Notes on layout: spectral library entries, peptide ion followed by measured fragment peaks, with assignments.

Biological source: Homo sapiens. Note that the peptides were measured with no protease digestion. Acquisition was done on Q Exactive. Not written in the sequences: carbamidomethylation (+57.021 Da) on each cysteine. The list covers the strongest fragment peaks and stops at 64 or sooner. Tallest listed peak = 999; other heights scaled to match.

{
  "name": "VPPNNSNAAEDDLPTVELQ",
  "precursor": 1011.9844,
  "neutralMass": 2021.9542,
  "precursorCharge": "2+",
  "mass_to_charge": [120.081, 130.050, 147.076, 160.042, 171.112, 176.020, 178.053, 180.049, 181.097, 197.128, 199.107, 201.122, 210.025, 215.139, 229.118, 243.133, 260.040, 260.160, 270.181, 280.165, 298.175, 342.202, 371.193, 389.200, 399.222, 409.208, 423.195, 427.218, 433.211, 488.271, 489.176, 510.230, 512.307, 522.286, 540.303, 609.298, 612.760, 624.271, 686.369, 695.311, 723.341, 794.384, 865.415, 881.385, 895.385, 994.454, 1109.474, 1125.441, 1207.496, 1221.506, 1224.511, 1226.508, 1238.520, 1302.558, 1309.596, 1319.593, 1320.575, 1321.558, 1337.595, 1517.677, 1535.687, 1616.737, 1634.750, 1763.780],
  "rel": [19, 107, 397, 25, 25, 37, 547, 22, 186, 35, 65, 25, 134, 21, 42, 36, 29, 252, 25, 96, 54, 26, 60, 60, 33, 25, 22, 343, 24, 24, 20, 19, 31, 22, 131, 22, 30, 19, 231, 28, 39, 67, 109, 26, 30, 63, 22, 47, 25, 24, 261, 34, 55, 21, 44, 51, 99, 70, 999, 99, 33, 83, 87, 39],
  "assignment": ["", "y1-NH3", "y1", "", "internal PT-CO", "", "", "", "internal PT-H2O", "b2", "internal PT", "internal TV", "", "", "internal DL", "y2-NH3", "", "y2", "", "internal PTV-H2O", "internal PTV", "internal VEL", "y3-H2O", "y3", "", "", "internal PPNN", "internal DLPT", "", "y4", "", "internal PPNNS", "", "", "internal PTVEL", "b6", "", "internal PPNNSN", "y6", "", "b7", "b8", "b9", "", "", "b10", "b11", "", "b12-NH3", "", "b12", "", "", "", "a13", "b13-H2O", "b13-NH3", "", "b13", "b15-H2O", "b15", "b16-H2O", "b16", ""]
}
Assignment confidence: very high, 98%